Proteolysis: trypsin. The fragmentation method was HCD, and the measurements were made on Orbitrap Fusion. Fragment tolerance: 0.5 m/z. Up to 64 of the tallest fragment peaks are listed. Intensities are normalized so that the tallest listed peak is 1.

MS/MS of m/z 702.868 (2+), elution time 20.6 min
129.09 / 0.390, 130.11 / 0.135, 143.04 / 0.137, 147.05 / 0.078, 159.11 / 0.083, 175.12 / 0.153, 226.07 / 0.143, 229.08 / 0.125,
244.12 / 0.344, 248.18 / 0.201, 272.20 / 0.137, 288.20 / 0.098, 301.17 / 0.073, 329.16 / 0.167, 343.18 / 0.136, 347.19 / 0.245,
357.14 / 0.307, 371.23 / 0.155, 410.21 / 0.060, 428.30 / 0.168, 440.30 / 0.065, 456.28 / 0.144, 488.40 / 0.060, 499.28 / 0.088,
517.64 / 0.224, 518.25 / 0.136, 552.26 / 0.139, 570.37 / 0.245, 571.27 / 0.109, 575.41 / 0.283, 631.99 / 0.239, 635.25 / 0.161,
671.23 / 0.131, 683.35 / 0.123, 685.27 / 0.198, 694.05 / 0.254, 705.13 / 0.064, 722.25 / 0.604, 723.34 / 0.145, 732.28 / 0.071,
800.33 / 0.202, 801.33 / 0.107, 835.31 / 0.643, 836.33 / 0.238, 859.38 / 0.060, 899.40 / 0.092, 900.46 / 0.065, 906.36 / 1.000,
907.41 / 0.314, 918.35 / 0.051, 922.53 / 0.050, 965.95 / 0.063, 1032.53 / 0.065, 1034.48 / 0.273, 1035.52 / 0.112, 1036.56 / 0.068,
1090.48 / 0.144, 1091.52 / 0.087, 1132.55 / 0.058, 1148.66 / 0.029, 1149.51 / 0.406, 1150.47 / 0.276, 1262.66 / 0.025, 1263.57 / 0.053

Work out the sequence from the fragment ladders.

Precursor record: m/z 702.868 | charge 2+ | neutral mass 1403.721 Da.

Take water plus a proton (19.018) as the start and read the y series from the C-terminus:
y1 175.12: +156.10 = R
y 635.25: +460.13 = unidentified residues
y 722.25: +87.00 = S
y 835.31: +113.06 = L/I
y 906.36: +71.05 = A
y 1034.48: +128.12 = K/Q
y 1149.51: +115.03 = D
y 1262.66: +113.15 = L/I
The whole peptide (MH+) lies 142.07 above the last y ion, matching a mass that would fit A + A

The b ladder begins at 1.007 (a proton) and is read from the N-terminus:
b2 143.04: +142.03 = a mass that would fit A + A
b4 371.23: +228.19 = perhaps D + L/I, or E + V, or M + P, or N + N (order unknown)
b5 499.28: +128.05 = K/Q
b6 570.37: +71.09 = A
b7 683.35: +112.98 = L/I

These singly charged ions give only part of the sequence: (142.03 Da)LD(K/Q)ALS(460.13 Da)R. Mass does not tell L from I, so L stands for either.

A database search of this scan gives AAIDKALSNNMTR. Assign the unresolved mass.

Gap 142.03 -> AA (142.074)
Gap 460.13 -> NNMT (460.174)
Its calculated mass is 1403.719 Da, and the precursor gives 1403.721.

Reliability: 99%
Ion assignments: 906.36 = y8 | 835.31 = y7 | 722.25 = y6 | 1149.51 = y10 | 907.41 = y8 isotope | 575.41 = y10 2+ | 1150.47 = y10 isotope | 1034.48 = y9 | 694.05 = precursor-H2O 2+ | 570.37 = b6 | 631.99 = y11 2+ | 836.33 = y7 isotope | 517.64 = y9 2+ | 635.25 = y5 | 371.23 = b4 | 175.12 = y1 | 723.34 = y6 isotope | 552.26 = b6-H2O | 143.04 = b2 | 343.18 = a4 | 683.35 = b7 | 1035.52 = y9 isotope | 571.27 = b6 isotope | 499.28 = b5 | 705.13 = y6-NH3 | 1132.55 = y10-NH3 | 1262.66 = y11